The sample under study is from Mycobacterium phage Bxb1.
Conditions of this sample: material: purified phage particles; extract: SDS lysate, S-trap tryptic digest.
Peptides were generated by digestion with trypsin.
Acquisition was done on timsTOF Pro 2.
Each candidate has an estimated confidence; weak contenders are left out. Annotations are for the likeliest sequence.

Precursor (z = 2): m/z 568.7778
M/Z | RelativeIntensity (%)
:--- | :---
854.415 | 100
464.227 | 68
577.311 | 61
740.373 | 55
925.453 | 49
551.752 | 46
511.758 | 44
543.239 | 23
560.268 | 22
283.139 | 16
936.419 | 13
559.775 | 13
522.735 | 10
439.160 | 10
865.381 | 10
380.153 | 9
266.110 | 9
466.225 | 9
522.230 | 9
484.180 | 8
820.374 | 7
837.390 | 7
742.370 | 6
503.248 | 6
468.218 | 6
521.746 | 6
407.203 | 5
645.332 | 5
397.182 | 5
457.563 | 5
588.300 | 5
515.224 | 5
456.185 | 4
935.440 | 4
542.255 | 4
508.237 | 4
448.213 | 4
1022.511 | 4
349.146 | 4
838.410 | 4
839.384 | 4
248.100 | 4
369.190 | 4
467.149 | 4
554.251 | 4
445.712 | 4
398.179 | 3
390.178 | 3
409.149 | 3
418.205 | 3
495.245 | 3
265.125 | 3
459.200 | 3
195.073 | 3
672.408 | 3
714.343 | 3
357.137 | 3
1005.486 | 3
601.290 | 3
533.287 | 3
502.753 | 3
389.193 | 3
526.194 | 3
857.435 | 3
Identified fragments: [(407.203, "y3+ +TMR"), (464.227, "y4+ +G"), (577.311, "y5+ +L"), (740.373, "y6+ +Y"), (854.415, "y7+ +N"), (925.453, "y8+ +A"), (1022.511, "y9+ +P"), (511.758, "y9++"), (283.139, "b3+ +NPA"), (397.182, "b4+ +N"), (389.193, "y3-H2O+"), (390.178, "y3-NH3+"), (837.390, "y7-NH3+"), (1005.486, "y9-NH3+"), (502.753, "y9-H2O++"), (503.248, "y9-NH3++"), (195.073, "b2-NH3+"), (265.125, "b3-H2O+"), (266.110, "b3-NH3+"), (380.153, "b4-NH3+"), (369.190, "a4+"), (559.775, "parent-H2O++"), (560.268, "parent-NH3++")]
Leading candidate: NPANYLGTMR
Estimated probability: 99%
Alternative assignments: none
Modified residues: none | Error: -3.0 ppm | Explained intensity: 65% | Bonds covered: 7 of 9 | Source protein: Major capsid protein (14, Q9B0A7) | Protein's organism: Mycobacterium phage | Peptide ends: one end was not made by the enzyme | Order not fixed by the main ion series: T8-R10